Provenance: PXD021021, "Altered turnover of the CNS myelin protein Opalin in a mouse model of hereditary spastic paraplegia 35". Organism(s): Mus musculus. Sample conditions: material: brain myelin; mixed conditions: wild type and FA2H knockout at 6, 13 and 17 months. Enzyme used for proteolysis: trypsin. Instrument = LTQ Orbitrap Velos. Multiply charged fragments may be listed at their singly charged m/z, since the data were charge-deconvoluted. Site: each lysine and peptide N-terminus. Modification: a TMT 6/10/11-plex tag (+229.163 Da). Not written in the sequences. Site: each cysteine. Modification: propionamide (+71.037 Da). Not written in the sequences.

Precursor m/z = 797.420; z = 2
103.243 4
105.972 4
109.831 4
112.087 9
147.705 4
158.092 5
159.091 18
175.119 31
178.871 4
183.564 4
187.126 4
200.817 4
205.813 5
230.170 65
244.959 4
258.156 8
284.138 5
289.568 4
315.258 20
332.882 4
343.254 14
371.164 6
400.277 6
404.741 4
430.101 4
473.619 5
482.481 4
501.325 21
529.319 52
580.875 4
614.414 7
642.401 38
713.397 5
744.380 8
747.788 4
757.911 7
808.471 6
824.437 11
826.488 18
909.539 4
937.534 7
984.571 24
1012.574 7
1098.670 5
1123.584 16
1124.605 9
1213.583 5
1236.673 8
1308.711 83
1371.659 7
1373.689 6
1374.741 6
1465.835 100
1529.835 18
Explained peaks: 175.12 -> y1; 343.25 -> b1; 400.28 -> b2; 529.32 -> b3; 642.40 -> b4; 826.49 -> b6; 1012.57 -> b7; 158.09 -> y1-17; 258.16 -> y2-64; 808.47 -> b6-18; 315.26 -> a1; 501.33 -> a3; 984.57 -> a7; 112.09 -> Imm-R-17; 159.09 -> Imm-W; 230.17 -> whole tag
Best match: LGELPSWIM[Oxidation]M[Oxidation]R
Chance of being right: 99%
Theoretical neutral mass: 1592.8258 Da | Intensity explained: 46% | Backbone bonds with an ion: 7 of 10 | Species: Mus musculus | Stretches of unproven order: P5-S6, I8-M10